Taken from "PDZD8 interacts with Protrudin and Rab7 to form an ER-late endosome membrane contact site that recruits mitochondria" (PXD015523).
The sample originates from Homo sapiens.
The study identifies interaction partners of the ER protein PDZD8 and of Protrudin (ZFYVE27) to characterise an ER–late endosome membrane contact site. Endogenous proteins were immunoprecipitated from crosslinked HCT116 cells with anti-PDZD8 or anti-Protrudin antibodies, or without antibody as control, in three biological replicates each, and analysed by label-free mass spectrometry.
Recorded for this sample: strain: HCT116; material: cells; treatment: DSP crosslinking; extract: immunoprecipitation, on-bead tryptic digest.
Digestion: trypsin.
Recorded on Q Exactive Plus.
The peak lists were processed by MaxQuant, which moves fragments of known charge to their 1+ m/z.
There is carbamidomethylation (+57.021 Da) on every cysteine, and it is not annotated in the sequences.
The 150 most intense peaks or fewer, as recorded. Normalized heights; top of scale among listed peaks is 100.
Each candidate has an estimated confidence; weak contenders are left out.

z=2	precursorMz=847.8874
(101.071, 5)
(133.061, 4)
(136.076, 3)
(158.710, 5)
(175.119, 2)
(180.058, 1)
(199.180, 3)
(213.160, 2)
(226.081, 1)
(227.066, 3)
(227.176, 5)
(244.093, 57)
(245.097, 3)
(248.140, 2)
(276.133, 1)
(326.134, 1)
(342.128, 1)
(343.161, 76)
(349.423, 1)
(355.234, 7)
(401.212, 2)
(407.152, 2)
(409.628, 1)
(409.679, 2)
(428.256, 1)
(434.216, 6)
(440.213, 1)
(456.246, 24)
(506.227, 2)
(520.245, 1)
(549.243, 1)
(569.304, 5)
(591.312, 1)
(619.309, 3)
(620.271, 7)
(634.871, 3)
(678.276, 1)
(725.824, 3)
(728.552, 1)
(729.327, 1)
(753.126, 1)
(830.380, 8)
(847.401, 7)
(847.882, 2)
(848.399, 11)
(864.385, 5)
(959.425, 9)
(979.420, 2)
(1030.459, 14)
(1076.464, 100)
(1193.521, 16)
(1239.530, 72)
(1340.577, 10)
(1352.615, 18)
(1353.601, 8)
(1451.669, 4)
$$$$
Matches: {"DQVIYPDSVEDMQR": "99%"}
Modifications: none
Formula: C71H111N19O27S
Precursor error: -0.9 ppm
Matched intensity: 74%
Backbone bonds with an ion: 9 of 13
From protein: ATP-binding cassette sub-family D member 1 (ABCD1, P33897)
Precursor neutral mass: 1693.760 Da
Order not shown by the fragments: D1-Q2, S8-E10, M12-Q13
Fragment assignments: immonium Q 101.07, immonium Y 136.08, y1 175.12, int(VI) 213.16, b2-18 226.08, b2-17 227.07, b2 244.09, b2 isotope 245.10, b3-17 326.13, b3 343.16, y3 434.22, b4 456.25, y4 549.24, a5 591.31, b5 619.31, y10(2+) 620.27, precursor(2+) 847.88, y7 864.39, y8 979.42, y9 1076.46, y10 1239.53, y11 1352.62, y12 1451.67